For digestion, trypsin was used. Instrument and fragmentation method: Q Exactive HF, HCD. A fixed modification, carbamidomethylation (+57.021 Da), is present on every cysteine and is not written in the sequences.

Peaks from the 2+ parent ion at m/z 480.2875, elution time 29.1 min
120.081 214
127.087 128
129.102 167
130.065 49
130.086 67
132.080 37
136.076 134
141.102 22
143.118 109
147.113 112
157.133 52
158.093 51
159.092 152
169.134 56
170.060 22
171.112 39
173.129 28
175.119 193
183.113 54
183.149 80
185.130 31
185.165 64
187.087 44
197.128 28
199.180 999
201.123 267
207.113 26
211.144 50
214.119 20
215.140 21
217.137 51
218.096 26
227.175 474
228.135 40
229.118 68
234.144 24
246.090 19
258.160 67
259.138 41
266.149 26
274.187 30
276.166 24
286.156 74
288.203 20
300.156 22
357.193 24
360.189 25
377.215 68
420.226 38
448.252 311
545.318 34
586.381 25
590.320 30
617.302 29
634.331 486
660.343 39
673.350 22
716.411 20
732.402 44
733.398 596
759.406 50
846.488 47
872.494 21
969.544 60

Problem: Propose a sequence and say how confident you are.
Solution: LIVWATTR
Confidence: 99%

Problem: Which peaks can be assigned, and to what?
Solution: 199.18: a2+; 733.40: y6+; 634.33: y5+; 227.18: b2+; 448.25: y4+; 175.12: y1+; 159.09: imm W; 286.16: int VW; 377.22: y3+; 258.16: y2-H2O+; 158.09: y1-NH3+; 846.49: y7+; 259.14: y2-NH3+; 617.30: y5-NH3+; 360.19: y3-NH3+; 357.19: int VWA; 276.17: y2+
Another precursor seems to contribute: LNMLPLVDKNQR/3 at m/z 480.94, with 228.14: b2+; 545.32: y4+; 660.34: y5+; 759.41: y6+; 872.49: y7+; 969.54: y8+